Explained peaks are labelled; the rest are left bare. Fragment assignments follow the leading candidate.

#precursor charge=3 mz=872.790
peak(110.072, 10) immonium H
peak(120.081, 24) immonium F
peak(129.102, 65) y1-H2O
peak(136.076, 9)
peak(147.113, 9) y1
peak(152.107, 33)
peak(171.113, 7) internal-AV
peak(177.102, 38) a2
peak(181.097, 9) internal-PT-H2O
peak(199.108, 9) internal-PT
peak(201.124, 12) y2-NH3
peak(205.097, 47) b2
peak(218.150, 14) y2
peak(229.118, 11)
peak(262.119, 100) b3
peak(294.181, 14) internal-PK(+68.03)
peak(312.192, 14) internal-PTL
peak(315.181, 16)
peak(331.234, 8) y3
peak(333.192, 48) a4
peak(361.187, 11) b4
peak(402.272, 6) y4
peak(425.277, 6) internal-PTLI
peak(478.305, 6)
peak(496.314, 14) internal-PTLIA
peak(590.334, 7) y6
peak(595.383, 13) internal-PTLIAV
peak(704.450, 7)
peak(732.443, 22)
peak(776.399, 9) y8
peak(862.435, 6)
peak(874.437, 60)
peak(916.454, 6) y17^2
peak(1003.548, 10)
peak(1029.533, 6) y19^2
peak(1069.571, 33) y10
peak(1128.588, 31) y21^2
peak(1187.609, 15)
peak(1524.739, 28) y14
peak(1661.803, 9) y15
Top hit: GFGVPTLIAVHPENDPK(+68.03)GEGMAIAK (99%)
Mods: crotonylation on K17
Chemical formula: C118H186N30O35S
Intensity explained: 76%
Cleavages seen: 14 of 24
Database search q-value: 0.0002
Protein match: Ketol-acid reductoisomerase (NADP(+)) (ilvC, P58256)
Position in protein: 168-192
Measured neutral mass: 2615.348 Da
Stretches of unproven order: G1-F2, P5-T6, A9-V10, P12-D15, P16-K17, G18-E19, G20-M21

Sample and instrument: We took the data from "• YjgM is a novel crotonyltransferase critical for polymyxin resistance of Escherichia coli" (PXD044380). Material from Escherichia coli was analysed. Recorded for this sample: material: whole-cell protein; genotype: wild type; extract: crotonyl-lysine peptide enrichment. The digest was prepared with trypsin. Peptides were fragmented with HCD and the spectra were recorded on Q Exactive.